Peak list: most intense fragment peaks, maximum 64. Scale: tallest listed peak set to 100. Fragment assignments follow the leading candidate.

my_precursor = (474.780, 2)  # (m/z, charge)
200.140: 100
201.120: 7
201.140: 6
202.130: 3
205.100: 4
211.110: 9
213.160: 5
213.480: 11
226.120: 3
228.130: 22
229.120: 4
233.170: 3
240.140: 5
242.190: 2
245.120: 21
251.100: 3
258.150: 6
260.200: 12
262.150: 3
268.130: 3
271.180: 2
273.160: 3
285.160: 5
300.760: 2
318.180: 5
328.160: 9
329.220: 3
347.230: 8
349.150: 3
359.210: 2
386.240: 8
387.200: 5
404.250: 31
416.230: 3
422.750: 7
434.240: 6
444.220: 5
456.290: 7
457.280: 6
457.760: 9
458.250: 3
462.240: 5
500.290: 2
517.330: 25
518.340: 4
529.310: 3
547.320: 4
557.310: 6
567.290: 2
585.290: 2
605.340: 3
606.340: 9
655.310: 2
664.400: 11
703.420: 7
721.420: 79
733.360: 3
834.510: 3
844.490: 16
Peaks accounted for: 260.200 is y2, 347.230 is y3, 404.250 is y4, 517.330 is y5, 664.400 is y6, 721.420 is y7, 834.510 is y8, 228.130 is b2, 285.160 is b3, 329.220 is y3-H2O, 386.240 is y4-H2O, 703.420 is y7-H2O, 211.110 is b2-NH3, 268.130 is b3-NH3, 200.140 is a2, 318.180 is LGF internal
First choice: NLGFLGSLK, probability 0.99
PTMs: none
Chemical formula: C44H73N11O12
Calculated monoisotopic mass: 947.5440 Da
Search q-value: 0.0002

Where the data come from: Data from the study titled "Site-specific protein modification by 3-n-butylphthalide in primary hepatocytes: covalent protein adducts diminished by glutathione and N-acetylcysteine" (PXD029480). The sample analysed here came from Rattus norvegicus. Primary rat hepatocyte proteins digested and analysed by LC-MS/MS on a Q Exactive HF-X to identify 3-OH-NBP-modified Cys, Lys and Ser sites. The protease here was trypsin. The instrument was Q Exactive HF-X.